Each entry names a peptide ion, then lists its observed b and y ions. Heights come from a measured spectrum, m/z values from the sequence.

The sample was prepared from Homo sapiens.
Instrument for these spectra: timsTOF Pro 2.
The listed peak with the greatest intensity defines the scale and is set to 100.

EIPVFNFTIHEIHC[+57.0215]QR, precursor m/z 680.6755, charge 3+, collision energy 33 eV
'357.179': 40.2 "y5(2+)"
'463.208': 33.4 "y3"
'490.230': 46.1 "y7(2+)"
'597.296': 24.2 "y9(2+)"
'599.816': 3.1 "b10(2+)"
'600.267': 53.7 "y4"
'670.830': 18.8 "y10(2+)"
'713.351': 21.6 "y5"
'727.852': 48.3 "y11(2+)"
'801.386': 100.0 "y12(2+)"
'842.394': 20.2 "y6"
'850.920': 15.2 "y13(2+)"
'899.446': 73.0 "y14(2+)"
'979.453': 40.7 "y7"
'1092.537': 8.4 "y8"
'1193.584': 23.9 "y9"

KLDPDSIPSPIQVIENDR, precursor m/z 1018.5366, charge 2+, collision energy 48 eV
'357.213': 68.8 "b3"
'533.231': 47.5 "y4"
'569.293': 100.0 "b5"
'646.315': 51.3 "y5"
'656.325': 54.4 "b6"
'769.409': 34.4 "b7"
'866.462': 73.1 "b8"
'953.494': 43.1 "b9"
'986.527': 26.9 "y8"
'1083.579': 31.9 "y9"
'1170.611': 42.5 "y10"
'1267.664': 60.0 "y11"

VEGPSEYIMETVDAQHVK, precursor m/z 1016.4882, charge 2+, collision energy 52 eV
'383.240': 60.8 "y3"
'582.336': 92.8 "y5"
'599.267': 100.0 "b6"
'697.363': 68.8 "y6"
'762.330': 50.4 "b7"
'796.431': 75.2 "y7"
'875.415': 77.6 "b8"
'897.479': 14.4 "y8"
'1026.521': 87.2 "y9"
'1157.562': 45.6 "y10"
'1433.709': 63.2 "y12"

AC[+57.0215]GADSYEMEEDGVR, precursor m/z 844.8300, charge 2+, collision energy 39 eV
'274.187': 20.6 "y2"
'289.096': 43.3 "b3"
'331.209': 36.1 "y3"
'360.134': 81.2 "b4"
'446.236': 94.7 "y4"
'475.161': 53.4 "b5"
'562.193': 29.0 "b6"
'575.278': 50.9 "y5"
'704.321': 69.5 "y6"
'725.256': 15.3 "b7"
'835.361': 86.3 "y7"
'854.299': 19.6 "b8"
'964.404': 100.0 "y8"
'985.339': 12.7 "b9"
'1114.382': 22.9 "b10"
'1127.467': 46.3 "y9"
'1214.499': 43.3 "y10"
'1243.424': 19.3 "b11"
'1329.526': 28.0 "y11"
'1358.451': 23.4 "b12"
'1400.563': 17.1 "y12"
'1457.585': 33.6 "y13"

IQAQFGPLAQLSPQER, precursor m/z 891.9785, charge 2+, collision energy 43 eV
'242.150': 100.0 "b2"
'313.187': 36.5 "b3"
'441.246': 59.6 "b4"
'529.273': 23.1 "y4"
'588.314': 39.1 "b5"
'616.305': 55.4 "y5"
'645.336': 29.0 "b6"
'729.389': 44.9 "y6"
'742.388': 22.5 "b7"
'855.472': 24.4 "b8"
'857.448': 22.8 "y7"
'926.509': 27.0 "b9"
'928.485': 27.7 "y8"
'1041.569': 25.1 "y9"
'1054.568': 16.6 "b10"
'1138.621': 40.7 "y10"
'1195.643': 62.5 "y11"
'1254.684': 37.8 "b12"
'1342.711': 18.2 "y12"
'1470.770': 31.3 "y13"
'1541.807': 31.9 "y14"

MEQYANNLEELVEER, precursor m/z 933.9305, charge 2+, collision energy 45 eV
'304.162': 53.3 "y2"
'389.149': 100.0 "b3"
'433.204': 49.1 "y3"
'532.273': 46.8 "y4"
'552.212': 60.9 "b4"
'645.357': 56.8 "y5"
'737.292': 36.7 "b6"
'774.399': 14.2 "y6"
'851.335': 52.7 "b7"
'903.442': 25.4 "y7"
'1016.526': 55.0 "y8"
'1130.569': 39.1 "y9"
'1244.612': 85.8 "y10"
'1315.649': 63.3 "y11"

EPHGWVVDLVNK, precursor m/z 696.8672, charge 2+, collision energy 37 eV
'261.156': 100.0 "y2"
'364.162': 30.7 "b3"
'473.308': 39.2 "y4"
'588.335': 45.2 "y5"
'607.262': 36.7 "b5"
'687.404': 60.3 "y6"
'706.331': 26.6 "b6"
'786.472': 63.3 "y7"
'920.426': 80.4 "b8"
'972.551': 53.3 "y8"
'1033.510': 44.7 "b9"

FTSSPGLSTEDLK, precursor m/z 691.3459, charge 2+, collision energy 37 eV
'605.314': 87.6 "y5"
'692.346': 90.1 "y6"
'862.452': 100.0 "y8"
'878.425': 74.4 "b9"
'959.504': 71.1 "y9"
'1046.536': 30.6 "y10"
'1133.568': 81.0 "y11"

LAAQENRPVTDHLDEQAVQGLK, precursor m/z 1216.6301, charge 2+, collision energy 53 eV
'445.277': 100.0 "y4"
'544.345': 26.1 "y5"
'743.441': 28.3 "y7"
'783.411': 83.3 "b7"
'872.484': 65.2 "y8"
'1195.607': 25.4 "b11"

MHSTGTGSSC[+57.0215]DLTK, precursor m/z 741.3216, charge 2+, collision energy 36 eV
'248.160': 77.3 "y2"
'476.271': 74.7 "y4"
'514.208': 85.7 "b5"
'636.302': 100.0 "y5"
'1006.372': 47.4 "b10"
'1213.536': 58.4 "y12"

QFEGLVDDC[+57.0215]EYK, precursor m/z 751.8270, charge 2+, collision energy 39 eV
'405.177': 52.6 "b3"
'439.219': 100.0 "y3"
'575.282': 59.6 "b5"
'599.249': 22.9 "y4"
'714.276': 22.9 "y5"
'829.303': 73.9 "y6"
'928.372': 40.4 "y7"
'1098.477': 24.9 "y9"
'1227.520': 24.5 "y10"

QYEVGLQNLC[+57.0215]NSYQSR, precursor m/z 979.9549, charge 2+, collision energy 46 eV
'292.129': 100.0 "b2"
'390.210': 81.1 "y3"
'421.172': 67.6 "b3"
'520.240': 62.8 "b4"
'577.262': 50.0 "b5"
'640.305': 47.3 "y5"
'690.346': 66.2 "b6"
'754.348': 36.5 "y6"
'818.404': 36.5 "b7"
'914.378': 77.7 "y7"
'1027.463': 81.7 "y8"
'1141.505': 55.4 "y9"
'1269.564': 64.2 "y10"
'1439.670': 51.4 "y12"